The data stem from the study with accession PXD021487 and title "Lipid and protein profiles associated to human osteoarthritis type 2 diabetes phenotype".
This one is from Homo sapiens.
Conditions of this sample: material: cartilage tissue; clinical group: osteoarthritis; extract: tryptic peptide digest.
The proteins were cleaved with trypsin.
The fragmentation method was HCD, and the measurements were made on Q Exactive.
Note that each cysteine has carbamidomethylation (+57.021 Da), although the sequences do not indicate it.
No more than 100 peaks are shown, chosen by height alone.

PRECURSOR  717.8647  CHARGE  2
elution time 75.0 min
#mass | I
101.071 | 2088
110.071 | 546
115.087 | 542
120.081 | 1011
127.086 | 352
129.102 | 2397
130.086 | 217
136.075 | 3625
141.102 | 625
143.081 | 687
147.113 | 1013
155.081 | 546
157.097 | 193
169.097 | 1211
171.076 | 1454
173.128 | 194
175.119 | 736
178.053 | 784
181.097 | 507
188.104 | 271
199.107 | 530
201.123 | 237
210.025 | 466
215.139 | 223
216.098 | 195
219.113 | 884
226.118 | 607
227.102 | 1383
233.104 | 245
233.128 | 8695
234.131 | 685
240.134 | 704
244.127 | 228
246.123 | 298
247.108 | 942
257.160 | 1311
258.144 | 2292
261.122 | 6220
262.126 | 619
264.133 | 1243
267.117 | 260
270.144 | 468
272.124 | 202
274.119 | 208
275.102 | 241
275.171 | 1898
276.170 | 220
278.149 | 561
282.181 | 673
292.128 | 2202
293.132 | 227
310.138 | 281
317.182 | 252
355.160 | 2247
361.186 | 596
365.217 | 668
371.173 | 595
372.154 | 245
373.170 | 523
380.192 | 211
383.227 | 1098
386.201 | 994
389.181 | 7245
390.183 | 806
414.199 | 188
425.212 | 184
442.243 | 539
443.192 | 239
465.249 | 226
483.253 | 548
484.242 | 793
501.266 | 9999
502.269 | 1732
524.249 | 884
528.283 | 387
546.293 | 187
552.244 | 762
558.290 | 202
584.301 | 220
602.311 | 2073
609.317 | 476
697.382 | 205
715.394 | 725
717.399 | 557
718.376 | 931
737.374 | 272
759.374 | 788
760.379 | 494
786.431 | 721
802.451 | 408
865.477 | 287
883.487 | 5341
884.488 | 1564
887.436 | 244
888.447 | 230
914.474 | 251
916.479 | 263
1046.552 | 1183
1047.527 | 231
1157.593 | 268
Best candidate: PYQYPALTPEQK - 0.99
Modified residues: none
Molecular formula: C67H99N15O20
Calculated mass: 1433.7191 Da
Precursor error: -2.9 ppm
Share of listed intensity explained: 78%
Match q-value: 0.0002
Protein's organism: Homo sapiens
Stretches of unproven order: P1-Y2, P9-E10
Annotation:
101.071  immonium Q
129.102  y1-H2O
130.086  y1-NH3
136.075  immonium Y
141.102  int. PA-CO
147.113  y1
169.097  int. PA
181.097  int. TP-H2O
199.107  int. TP
215.139  int. LT
227.102  int. PE
233.128  a2
234.131  a2 isotope
257.160  y2-H2O
258.144  y2-NH3
261.122  b2
262.126  b2 isotope
264.133  int. YQ-CO
275.171  y2
282.181  int. PAL
292.128  int. YQ
293.132  int. YQ isotope
355.160  int. PEQ
361.186  a3
371.173  b3-H2O
372.154  b3-NH3
383.227  int. PALT
386.201  y3-H2O
389.181  b3
390.183  b3 isotope
442.243  y8²⁺
483.253  y4-H2O
484.242  y4-NH3
501.266  y4
502.269  y4 isotope
524.249  a4
552.244  b4
584.301  y5-H2O
602.311  y5
697.382  y6-H2O
715.394  y6
786.431  y7
865.477  y8-H2O
883.487  y8
884.488  y8 isotope
1046.552  y9